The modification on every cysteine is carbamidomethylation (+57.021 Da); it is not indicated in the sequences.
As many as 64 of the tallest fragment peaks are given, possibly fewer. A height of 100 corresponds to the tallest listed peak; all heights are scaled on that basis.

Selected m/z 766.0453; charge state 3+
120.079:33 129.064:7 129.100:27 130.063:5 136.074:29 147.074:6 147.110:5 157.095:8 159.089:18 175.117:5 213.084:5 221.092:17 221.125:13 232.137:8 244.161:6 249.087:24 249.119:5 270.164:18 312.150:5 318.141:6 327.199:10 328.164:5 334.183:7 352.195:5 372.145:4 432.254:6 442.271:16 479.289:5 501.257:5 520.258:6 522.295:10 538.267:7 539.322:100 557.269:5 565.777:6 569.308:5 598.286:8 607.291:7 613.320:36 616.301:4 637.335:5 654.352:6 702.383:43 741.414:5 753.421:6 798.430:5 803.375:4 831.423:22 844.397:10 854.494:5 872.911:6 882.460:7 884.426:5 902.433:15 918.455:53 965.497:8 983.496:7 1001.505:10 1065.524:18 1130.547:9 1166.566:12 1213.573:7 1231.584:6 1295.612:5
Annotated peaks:
| m/z | ion |
|---|---|
| 175.117 | y1 |
| 232.137 | y2 |
| 442.271 | y4 |
| 539.322 | y5 |
| 270.164 | y5(2+) |
| 702.383 | y6 |
| 831.423 | y7 |
| 918.455 | y8 |
| 1065.524 | y9 |
| 1166.566 | y10 |
| 1295.612 | y11 |
| 249.087 | b2 |
| 803.375 | b7 |
| 902.433 | b8 |
| 1001.505 | b9 |
| 501.257 | b9(2+) |
| 1130.547 | b10 |
| 565.777 | b10(2+) |
| 1231.584 | b11 |
| 616.301 | b11(2+) |
| 522.295 | y5-NH3 |
| 557.269 | b5-H2O |
| 884.426 | b8-H2O |
| 983.496 | b9-H2O |
| 1213.573 | b11-H2O |
| 607.291 | b11-H2O(2+) |
| 221.092 | a2 |
| 318.141 | a3 |
| 221.125 | internal TF-CO |
| 249.119 | internal TF |
| 327.199 | internal PTK |
| 328.164 | internal PMV |
| 654.352 | internal PTKPMV |
| 120.079 | imm F |
| 136.074 | imm Y |
Match: M(+15.99)TPTKPMVVETFSEYPPLGR
P(correct): 90%
Calculated monoisotopic mass: 2295.1279 Da; Precursor mass error: -6.0 ppm; Explained intensity: 70%; Cleavages seen: 13 of 19; Observed mass: 2295.114 Da; Residues whose order the peaks leave open: M1-T2, P3-M7, P17-L18

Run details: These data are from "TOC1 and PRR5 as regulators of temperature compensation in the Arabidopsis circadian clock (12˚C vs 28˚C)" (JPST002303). The sample is from Arabidopsis thaliana. Digestion protease: trypsin. The peptide ions were fragmented by HCD; the mass spectrometer was Orbitrap Exploris 480.